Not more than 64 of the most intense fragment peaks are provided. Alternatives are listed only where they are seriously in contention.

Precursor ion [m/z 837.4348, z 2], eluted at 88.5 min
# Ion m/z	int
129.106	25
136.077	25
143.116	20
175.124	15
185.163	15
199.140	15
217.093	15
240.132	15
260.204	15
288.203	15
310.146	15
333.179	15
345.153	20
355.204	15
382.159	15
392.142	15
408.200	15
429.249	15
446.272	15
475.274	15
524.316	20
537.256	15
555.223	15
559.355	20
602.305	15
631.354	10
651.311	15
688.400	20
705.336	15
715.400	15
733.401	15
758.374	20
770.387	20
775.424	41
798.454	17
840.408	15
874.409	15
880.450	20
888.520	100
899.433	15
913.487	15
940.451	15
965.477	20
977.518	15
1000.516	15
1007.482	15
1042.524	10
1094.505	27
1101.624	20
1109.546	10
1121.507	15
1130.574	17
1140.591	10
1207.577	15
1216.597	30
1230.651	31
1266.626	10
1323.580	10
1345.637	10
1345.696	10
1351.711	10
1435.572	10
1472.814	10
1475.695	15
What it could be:
1. GLGTDENVLSEILGTR (prob. 0.99)
Modified residues: none
Assignments: 446.272: y4 | 559.355: y5 | 688.400: y6 | 775.424: y7 | 888.520: y8 | 1101.624: y10 | 1230.651: y11 | 1345.696: y12 | 899.433: b9 | 429.249: y4-NH3 | 143.116: a2

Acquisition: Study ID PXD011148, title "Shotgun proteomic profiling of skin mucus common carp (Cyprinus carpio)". Organism: Cyprinus carpio. Conditions of this sample: material: skin mucus; treatment: Ichthyophthirius multifiliis exposure by cohabitation; time: 1 day post-exposure; group: exposed 1 day. Proteins were cut into peptides with trypsin. Analysis was carried out on TripleTOF 5600.